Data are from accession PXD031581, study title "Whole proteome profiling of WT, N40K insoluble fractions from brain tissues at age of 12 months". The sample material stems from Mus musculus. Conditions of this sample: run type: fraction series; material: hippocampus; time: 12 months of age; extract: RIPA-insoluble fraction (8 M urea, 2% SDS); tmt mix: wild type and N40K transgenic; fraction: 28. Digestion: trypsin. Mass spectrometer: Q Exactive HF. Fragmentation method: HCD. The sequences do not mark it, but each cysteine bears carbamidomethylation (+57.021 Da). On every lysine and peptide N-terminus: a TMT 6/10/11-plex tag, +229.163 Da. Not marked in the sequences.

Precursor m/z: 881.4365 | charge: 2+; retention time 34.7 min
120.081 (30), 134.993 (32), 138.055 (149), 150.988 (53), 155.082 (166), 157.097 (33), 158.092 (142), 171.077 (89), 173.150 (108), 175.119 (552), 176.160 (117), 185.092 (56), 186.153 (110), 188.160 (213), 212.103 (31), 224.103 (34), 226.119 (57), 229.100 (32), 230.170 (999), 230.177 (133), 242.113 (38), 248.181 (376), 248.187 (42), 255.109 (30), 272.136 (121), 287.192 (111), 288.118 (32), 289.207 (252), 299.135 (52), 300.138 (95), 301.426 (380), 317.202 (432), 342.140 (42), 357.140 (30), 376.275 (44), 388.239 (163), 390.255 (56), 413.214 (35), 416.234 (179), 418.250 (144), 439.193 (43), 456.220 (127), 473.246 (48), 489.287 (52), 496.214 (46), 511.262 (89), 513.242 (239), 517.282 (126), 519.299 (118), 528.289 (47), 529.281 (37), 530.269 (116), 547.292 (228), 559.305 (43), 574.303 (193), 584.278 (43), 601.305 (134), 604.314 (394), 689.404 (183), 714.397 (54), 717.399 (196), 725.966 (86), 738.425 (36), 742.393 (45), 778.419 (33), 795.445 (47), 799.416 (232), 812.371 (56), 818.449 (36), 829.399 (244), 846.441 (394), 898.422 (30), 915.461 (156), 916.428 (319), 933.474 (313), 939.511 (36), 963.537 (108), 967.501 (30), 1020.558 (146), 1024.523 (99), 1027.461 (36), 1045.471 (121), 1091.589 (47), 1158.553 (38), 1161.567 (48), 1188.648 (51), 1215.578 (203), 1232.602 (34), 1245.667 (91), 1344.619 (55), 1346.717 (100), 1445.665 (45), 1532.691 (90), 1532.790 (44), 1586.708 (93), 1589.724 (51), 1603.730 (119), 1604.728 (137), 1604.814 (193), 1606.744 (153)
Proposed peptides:
1. STEGLESPMAGPSNR (0.99)
Calculated mass: 1760.8566 Da | Precursor error: +1.0 ppm | Share of listed intensity explained: 58% | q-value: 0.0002 | Species: Mus musculus | Measured neutral mass: 1760.858 Da | Stretches of unproven order: P8-M9, P12-N14
Annotation:
155.082: internal GP
157.097: internal SP-CO
158.092: y(1)-NH3
175.119: y(1)
185.092: internal SP
224.103: internal GPS-H2O
226.119: internal AGP
229.100: internal PM
230.170: whole tag
242.113: internal GPS
272.136: y(2)-NH3
288.118: internal TEG
289.207: a(1)
299.135: internal PSN
300.138: internal PMA
317.202: b(1)
390.255: a(2)
418.250: b(2)
456.220: y(4)-NH3
473.246: y(4)
513.242: y(5)-NH3
519.299: a(3)
529.281: b(3)-H2O
530.269: y(5)
547.292: b(3)
584.278: y(6)-NH3
601.305: y(6)
604.314: b(4)
689.404: a(5)
717.399: b(5)
812.371: y(8)-NH3
818.449: a(6)
829.399: y(8)
846.441: b(6)
898.422: y(9)-H2O
915.461: b(7)-H2O
916.428: y(9)
933.474: b(7)
1027.461: y(10)-H2O
1045.471: y(10)
1158.553: y(11)
1161.567: b(9)
1215.578: y(12)
1232.602: b(10)
1344.619: y(13)
1445.665: y(14)
Probably co-isolated: GETGPAGPAGPIGPAGAR [z=2] - b(2) 416.234, b(3) 517.282, y(6) 528.289, b(4) 574.303, y(8) 738.425, b(6) 742.393, y(9) 795.445, b(7) 799.416, y(11) 963.537, b(9) 967.501, y(12) 1020.558, b(10) 1024.523, y(13) 1091.589, y(14) 1188.648, y(15) 1245.667, y(16) 1346.717